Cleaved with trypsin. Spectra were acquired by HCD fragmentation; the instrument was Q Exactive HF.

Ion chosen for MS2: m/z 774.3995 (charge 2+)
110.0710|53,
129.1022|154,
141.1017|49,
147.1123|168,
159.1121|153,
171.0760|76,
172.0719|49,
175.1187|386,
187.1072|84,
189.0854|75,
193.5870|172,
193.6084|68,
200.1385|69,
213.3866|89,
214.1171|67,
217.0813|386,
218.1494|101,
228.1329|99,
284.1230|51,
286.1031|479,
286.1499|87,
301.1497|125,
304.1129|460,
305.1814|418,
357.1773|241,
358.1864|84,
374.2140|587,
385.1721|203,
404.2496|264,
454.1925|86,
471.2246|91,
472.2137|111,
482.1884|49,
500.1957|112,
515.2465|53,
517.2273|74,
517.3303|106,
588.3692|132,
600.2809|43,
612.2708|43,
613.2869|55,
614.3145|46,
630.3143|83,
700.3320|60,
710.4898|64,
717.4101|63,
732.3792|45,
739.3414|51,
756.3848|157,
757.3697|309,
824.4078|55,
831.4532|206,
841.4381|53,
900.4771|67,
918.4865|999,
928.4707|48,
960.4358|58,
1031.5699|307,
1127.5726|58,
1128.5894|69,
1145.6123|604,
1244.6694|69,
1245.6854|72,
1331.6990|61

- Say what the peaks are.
  147.1123 [y1] | 218.1494 [y2] | 305.1814 [y3] | 404.2496 [y4] | 517.3303 [y5] | 588.3692 [y6] | 717.4101 [y7] | 831.4532 [y8] | 918.4865 [y9] | 1031.5699 [y10] | 1145.6123 [y11] | 1244.6694 [y12] | 217.0813 [b2] | 304.1129 [b3] | 517.2273 [b5] | 129.1022 [y1-H2O] | 200.1385 [y2-H2O] | 900.4771 [y9-H2O] | 1128.5894 [y11-NH3] | 286.1031 [b3-H2O] | 385.1721 [b4-H2O] | 500.1957 [b5-NH3] | 613.2869 [b6-NH3] | 189.0854 [a2] | 159.1121 [internal SV-CO] | 187.1072 [internal SV] | 214.1171 [internal VN] | 228.1329 [internal NL] | 301.1497 [internal SVN]

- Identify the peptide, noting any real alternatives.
  TDSVNLSNEALVSAK, 99%

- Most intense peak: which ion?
  m/z 918.4865 is labelled y9, which refers to the last 9 residues (SNEALVSAK), charge 1+.

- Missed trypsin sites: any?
  Zero.